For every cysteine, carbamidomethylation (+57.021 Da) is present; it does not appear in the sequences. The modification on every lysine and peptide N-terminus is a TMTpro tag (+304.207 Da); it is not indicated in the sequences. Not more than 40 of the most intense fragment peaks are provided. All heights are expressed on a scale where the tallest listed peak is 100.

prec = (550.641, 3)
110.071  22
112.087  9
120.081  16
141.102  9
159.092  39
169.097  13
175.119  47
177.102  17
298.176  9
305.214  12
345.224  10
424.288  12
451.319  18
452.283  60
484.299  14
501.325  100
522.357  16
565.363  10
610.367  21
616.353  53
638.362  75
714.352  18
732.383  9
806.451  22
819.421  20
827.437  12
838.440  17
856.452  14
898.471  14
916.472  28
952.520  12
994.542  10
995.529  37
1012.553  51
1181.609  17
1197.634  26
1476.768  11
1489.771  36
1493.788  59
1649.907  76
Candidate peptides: {"FWPAIDDGLRR": "99%"}
Chemical formula: C70[13C]7H117N19[15N]2O19
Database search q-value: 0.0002
Protein match: 5'-3' exonuclease PLD3 (Pld3, Q5FVH2)
Location: 339-349
Order not fixed by the main ion series: P3-A4, I5-D6, G8-R10
Peak identities: 112.087 Imm-R-NH3, 120.081 Imm-F, 141.102 internal PA-CO, 159.092 Imm-W, 169.097 internal PA, 175.119 y1, 305.214 intact tag, 424.288 a1, 452.283 b1, 484.299 y4-NH3, 501.325 y4, 610.367 a2, 616.353 y5, 638.362 b2, 714.352 y6-NH3, 806.451 b4, 827.437 y7-NH3, 898.471 y8-NH3, 994.542 y9-H2O, 995.529 y9-NH3, 1012.553 y9, 1181.609 y10-NH3, 1649.907 precursor

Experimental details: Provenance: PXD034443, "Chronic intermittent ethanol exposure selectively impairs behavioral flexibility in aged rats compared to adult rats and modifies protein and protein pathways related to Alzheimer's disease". Sample origin: Rattus norvegicus. Recorded for this sample: material: hippocampus; time: young adult (8 weeks old at start); tmt mix: ethanol gavage and water gavage rats; fraction: 14. The proteins were cleaved with trypsin. Instrument: Q Exactive HF.